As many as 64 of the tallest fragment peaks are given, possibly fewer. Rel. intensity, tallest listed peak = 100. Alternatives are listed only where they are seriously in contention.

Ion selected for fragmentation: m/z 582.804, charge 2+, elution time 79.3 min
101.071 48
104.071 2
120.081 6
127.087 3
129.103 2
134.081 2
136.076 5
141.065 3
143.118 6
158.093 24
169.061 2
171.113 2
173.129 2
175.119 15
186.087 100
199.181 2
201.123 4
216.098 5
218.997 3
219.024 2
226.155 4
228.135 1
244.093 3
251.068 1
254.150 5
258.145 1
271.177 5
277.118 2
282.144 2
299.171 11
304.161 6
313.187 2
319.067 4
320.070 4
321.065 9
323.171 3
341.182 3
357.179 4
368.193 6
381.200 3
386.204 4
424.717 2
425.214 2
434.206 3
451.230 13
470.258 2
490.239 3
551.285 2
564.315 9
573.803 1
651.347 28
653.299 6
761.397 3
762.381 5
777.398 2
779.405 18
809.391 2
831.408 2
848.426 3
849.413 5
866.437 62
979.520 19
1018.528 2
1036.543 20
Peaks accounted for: y1 +R 175.119; y2 +E 304.161; y3 +F 451.230; y4 +L 564.315; y5 +S 651.347; y6 +Q 779.405; y7 +S 866.437; y8 +L 979.520; y9 +G 1036.543; b2 +[Carbamidomethyl]-AG 186.087; b3 +L 299.171; b4 +S 386.204; y3-NH3 434.206; y6-H2O 761.397; y6-NH3 762.381; y6-H2O++ 381.200; y7-H2O 848.426; y7-NH3 849.413; y7-H2O++ 424.717; y9-H2O 1018.528; b4-H2O 368.193; a1 101.071; a2 158.093; a3 271.177; precursor-H2O++ 573.803; int. GL-CO 143.118; int. GL 171.113; int. LS-CO 173.129; int. LS 201.123; int. SQ 216.098; int. GLS 258.145; int. FE 277.118; F immonium 120.081
Leading candidate: [Carbamidomethyl]-AGLSQSLFER (probable)
Chemical formula: C50H81N15O17
Intensity explained: 83%
Cleavages seen: 9 of 9
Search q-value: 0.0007
Protein match: Regulator of nonsense transcripts 1 (UPF1, Q92900)
Residues: 689-698
Taxon: Homo sapiens
Neutral mass: 1163.593 Da

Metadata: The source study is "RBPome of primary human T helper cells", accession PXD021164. The material is from Homo sapiens. Sample details: material: CD4+ T helper cells (TH0 culture); treatment: UV crosslinking; extract: oligo-dT RNA interactome capture eluate, RNase treated. Cleavage enzyme: trypsin. Instrument used: Q Exactive HF. Fragmentation used: HCD.